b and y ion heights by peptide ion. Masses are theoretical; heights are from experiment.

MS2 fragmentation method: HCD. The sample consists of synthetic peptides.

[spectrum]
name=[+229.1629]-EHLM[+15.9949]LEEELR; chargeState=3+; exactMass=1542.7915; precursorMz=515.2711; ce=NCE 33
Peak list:
175.119 | 11 = y1
248.639 | 20 = b2++
288.203 | 27 = y2
305.182 | 41 = b3++
359.213 | 13 = b1
378.699 | 71 = b4++
417.246 | 8 = y3
435.241 | 9 = b5++
496.272 | 100 = b2
499.763 | 12 = b6++
524.771 | 3 = y8++
546.288 | 25 = y4
564.284 | 7 = b7++
593.300 | 1 = y9++
609.356 | 20 = b3
628.805 | 6 = b8++
675.331 | 37 = y5
756.391 | 5 = b4
788.415 | 45 = y6
935.450 | 10 = y7

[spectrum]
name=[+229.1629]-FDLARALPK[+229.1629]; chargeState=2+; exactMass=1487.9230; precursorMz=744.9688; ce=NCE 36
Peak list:
376.276 | 27 = y1
377.239 | 9 = b1
407.279 | 2 = y5++
416.748 | 4 = b5++
442.798 | 5 = y6++
452.266 | 3 = b6++
473.328 | 74 = y2
492.266 | 38 = b2
499.340 | 100 = y7++
508.808 | 4 = b7++
556.853 | 9 = y8++
557.335 | 7 = b8++
586.413 | 12 = y3
605.350 | 10 = b3
657.450 | 17 = y4
676.387 | 8 = b4
813.551 | 3 = y5
832.488 | 14 = b5
903.525 | 7 = b6
997.672 | 23 = y7
1016.609 | 18 = b7
1112.699 | 8 = y8

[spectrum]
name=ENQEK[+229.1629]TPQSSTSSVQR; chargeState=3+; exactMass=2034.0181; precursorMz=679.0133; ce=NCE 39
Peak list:
175.119 | 37 = y1
244.093 | 18 = b2
303.178 | 10 = y2
489.278 | 14 = y4
538.770 | 13 = y10++
576.310 | 24 = y5
677.358 | 30 = y6
679.841 | 29 = b10++
764.390 | 45 = y7
767.923 | 17 = y12++
832.444 | 14 = y13++
851.422 | 90 = y8
858.452 | 12 = b5
959.500 | 19 = b6
979.480 | 21 = y9
1076.533 | 100 = y10

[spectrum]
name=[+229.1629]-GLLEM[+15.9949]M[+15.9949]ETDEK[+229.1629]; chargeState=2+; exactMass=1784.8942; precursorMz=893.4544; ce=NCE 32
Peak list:
287.192 | 18 = b1
376.276 | 45 = y1
400.276 | 45 = b2
505.318 | 100 = y2
513.360 | 36 = b3
620.345 | 18 = y3
642.402 | 55 = b4
721.393 | 27 = y4
850.436 | 18 = y5